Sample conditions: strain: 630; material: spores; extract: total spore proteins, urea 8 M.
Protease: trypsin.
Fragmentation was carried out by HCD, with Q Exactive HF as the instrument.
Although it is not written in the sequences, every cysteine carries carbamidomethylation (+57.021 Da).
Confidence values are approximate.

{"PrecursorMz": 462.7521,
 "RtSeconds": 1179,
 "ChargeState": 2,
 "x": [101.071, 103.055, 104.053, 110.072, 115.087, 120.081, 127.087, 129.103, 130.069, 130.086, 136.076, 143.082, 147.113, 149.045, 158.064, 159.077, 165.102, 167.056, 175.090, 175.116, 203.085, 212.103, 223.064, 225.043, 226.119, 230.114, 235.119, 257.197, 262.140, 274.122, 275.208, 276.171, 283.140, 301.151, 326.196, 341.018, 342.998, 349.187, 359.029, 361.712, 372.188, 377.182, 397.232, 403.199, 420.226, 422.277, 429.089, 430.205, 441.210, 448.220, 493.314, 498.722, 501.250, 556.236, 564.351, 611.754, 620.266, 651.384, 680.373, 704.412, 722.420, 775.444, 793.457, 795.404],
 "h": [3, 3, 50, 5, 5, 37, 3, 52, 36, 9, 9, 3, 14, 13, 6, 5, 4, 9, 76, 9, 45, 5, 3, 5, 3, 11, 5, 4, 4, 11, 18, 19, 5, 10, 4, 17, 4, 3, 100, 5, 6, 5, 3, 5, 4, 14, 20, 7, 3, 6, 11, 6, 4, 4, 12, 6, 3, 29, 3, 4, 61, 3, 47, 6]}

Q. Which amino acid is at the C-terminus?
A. That is lysine (K).

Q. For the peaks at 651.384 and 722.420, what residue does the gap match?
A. Subtraction gives 71.036, which matches the residue mass of alanine (A) (71.037).

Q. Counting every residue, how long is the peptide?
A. 9 amino acid residues.

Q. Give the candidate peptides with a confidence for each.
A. MAASAAFKK
Probability correct: 0.99
Could also be: n/a

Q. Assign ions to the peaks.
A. 104.05 [imm(M)], 115.09 [int(AA-CO)], 120.08 [imm(F)], 129.10 [y1-H2O], 130.09 [y1-NH3], 143.08 [int(AA)], 147.11 [y1], 159.08 [int(AS)], 175.09 [a2], 203.09 [b2], 212.10 [int(AAS-H2O)], 230.11 [int(AAS)], 257.20 [y2-H2O], 274.12 [b3], 275.21 [y2], 276.17 [int(FK)], 301.15 [int(AASA)], 326.20 [y6²⁺], 361.71 [y7²⁺], 377.18 [int(SAAF)], 397.23 [y8²⁺], 422.28 [y3], 493.31 [y4], 564.35 [y5], 651.38 [y6], 704.41 [y7-H2O], 722.42 [y7], 775.44 [y8-H2O], 793.46 [y8]

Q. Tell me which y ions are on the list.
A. y1, y2, y3, y4, y5, y6, y7 and y8.

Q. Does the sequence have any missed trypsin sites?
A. 1, C-terminal to K8.

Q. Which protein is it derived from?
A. Elongation factor G (EF-G) (fusA1, Q18CA6), residues 531 to 539.

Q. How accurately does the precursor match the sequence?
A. The mass error is -0.2 ppm, as the calculated m/z is 462.7522.